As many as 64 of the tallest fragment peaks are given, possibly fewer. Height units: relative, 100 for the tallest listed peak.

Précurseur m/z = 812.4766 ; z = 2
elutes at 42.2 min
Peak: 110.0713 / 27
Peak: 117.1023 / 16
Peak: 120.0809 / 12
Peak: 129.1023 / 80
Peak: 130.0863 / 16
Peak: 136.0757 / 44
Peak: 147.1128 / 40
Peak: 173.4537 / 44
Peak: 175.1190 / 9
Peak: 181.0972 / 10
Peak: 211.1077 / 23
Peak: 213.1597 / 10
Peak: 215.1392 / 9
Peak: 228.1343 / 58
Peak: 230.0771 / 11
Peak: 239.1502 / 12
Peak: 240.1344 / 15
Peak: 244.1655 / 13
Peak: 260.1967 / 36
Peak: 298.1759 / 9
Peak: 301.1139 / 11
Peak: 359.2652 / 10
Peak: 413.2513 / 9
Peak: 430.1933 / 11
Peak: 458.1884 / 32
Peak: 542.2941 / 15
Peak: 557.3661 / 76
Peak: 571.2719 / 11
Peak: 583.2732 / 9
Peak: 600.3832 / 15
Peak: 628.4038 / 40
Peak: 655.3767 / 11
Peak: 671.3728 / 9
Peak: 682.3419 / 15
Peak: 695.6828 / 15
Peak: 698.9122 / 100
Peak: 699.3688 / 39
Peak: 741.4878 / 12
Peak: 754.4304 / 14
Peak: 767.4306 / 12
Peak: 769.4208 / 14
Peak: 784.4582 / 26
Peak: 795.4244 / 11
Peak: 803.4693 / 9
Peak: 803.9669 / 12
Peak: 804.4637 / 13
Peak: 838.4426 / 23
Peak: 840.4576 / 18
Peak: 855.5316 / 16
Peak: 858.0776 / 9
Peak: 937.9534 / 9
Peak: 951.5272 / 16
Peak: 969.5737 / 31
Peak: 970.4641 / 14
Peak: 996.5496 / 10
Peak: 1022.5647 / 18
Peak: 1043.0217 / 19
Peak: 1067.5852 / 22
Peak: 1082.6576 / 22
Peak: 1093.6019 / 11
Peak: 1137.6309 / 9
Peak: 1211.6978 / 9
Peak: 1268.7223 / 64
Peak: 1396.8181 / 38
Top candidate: VQKGELNNIAPTVLK
Probability: 99%
Competing matches: nothing close
Chemical formula: C72H126N20O22; Intensity explained: 58%; Backbone bonds with an ion: 12 of 14; From protein: 2,3-bisphosphoglycerate-independent phosphoglycerate mutase (gpmI, A0AA86AP14); Protein positions: 465-479; Organism: Sulfurospirillum multivorans; Observed mass: 1622.939 Da; Order not shown by the fragments: V1-Q2, P11-T12
Peak identities: 129.1023 y1-H2O | 130.0863 y1-NH3 | 147.1128 y1 | 211.1077 b2-NH3 | 213.1597 int. VL | 228.1343 b2 | 260.1967 y2 | 298.1759 int. PTV | 359.2652 y3 | 413.2513 b4 | 542.2941 b5 | 557.3661 y5 | 628.4038 y6 | 655.3767 b6 | 698.9122 y13++ | 741.4878 y7 | 754.4304 y14-NH3++ | 769.4208 b7 | 803.4693 parent-H2O++ | 803.9669 parent-NH3++ | 804.4637 parent-NH3++ M+1 | 855.5316 y8 | 969.5737 y9 | 996.5496 b9 | 1067.5852 b10 | 1082.6576 y10 | 1211.6978 y11 | 1268.7223 y12 | 1396.8181 y13

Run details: Species listed for the study: Sulfurospirillum multivorans and Sulfurospirillum cavolei NBRC 109482. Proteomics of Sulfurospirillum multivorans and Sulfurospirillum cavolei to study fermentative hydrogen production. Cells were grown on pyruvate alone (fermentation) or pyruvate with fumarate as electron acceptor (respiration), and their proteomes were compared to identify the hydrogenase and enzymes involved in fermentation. Recorded for this sample: material: cells; extract: crude extract, short SDS gel cleanup. Digestion of the proteins employed trypsin. These are HCD spectra acquired on Orbitrap Fusion.